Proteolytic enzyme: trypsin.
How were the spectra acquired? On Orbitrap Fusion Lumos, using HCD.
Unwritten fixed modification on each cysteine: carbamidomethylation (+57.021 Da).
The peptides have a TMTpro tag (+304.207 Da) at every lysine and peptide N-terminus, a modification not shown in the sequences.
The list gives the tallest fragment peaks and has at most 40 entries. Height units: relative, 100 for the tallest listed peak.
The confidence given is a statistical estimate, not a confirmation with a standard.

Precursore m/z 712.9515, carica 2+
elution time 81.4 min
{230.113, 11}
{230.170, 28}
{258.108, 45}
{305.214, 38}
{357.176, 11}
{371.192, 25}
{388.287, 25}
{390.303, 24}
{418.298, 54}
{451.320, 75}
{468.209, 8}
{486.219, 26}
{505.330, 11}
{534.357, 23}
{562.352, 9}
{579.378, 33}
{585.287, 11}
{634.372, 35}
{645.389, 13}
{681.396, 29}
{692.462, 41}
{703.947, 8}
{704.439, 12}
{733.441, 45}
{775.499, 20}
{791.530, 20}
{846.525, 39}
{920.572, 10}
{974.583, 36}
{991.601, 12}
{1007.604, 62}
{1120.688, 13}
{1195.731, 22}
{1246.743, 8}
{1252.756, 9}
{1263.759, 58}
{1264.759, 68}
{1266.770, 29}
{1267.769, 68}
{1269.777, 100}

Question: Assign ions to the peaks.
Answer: {"y1": 451.320, "y6": 1007.604, "b1": 418.298, "b4": 733.441, "y3": 692.462, "b5": 846.525, "intact tag": 305.214, "b6": 974.583, "b3": 634.372, "y2": 579.378, "a1": 390.303, "y4": 791.530, "p-NH3++": 704.439, "b2": 505.330, "y5": 920.572, "y2-NH3": 562.352, "p-H2O++": 703.947}

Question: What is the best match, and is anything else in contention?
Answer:
- ISEVLQK (prob. 99%)